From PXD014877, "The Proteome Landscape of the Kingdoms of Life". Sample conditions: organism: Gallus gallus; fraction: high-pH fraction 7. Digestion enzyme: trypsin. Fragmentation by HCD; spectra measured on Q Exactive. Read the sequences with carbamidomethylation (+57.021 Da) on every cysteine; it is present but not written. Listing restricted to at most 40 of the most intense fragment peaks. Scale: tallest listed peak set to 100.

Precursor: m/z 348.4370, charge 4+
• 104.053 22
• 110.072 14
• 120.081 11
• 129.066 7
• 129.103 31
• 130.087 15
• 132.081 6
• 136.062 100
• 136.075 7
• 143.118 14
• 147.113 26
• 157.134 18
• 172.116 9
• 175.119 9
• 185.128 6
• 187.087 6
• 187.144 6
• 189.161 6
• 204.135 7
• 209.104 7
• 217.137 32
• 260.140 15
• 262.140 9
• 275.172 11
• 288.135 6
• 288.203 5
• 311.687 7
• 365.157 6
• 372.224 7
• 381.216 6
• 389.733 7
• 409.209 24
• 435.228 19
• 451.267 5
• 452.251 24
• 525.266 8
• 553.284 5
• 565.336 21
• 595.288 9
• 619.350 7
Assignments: imm(M) at 104.053; imm(H) at 110.072; y1-H2O at 129.103; y1-NH3 at 130.087; y1 at 147.113; b2 at 209.104; y2 at 275.172; y5++ at 311.687; b4-H2O at 365.157; y3 at 372.224; y7-NH3++ at 381.216; y7++ at 389.733
Best match: AHSSMVGVHLPQK (near certain)
Modifications: none
Mass error: +0.1 ppm
Matched intensity: 28%
Bond coverage: 6 of 12
Neutral mass: 1389.719 Da
Stretches of unproven order: A1-H2, S3-V6, G7-V8, H9-L10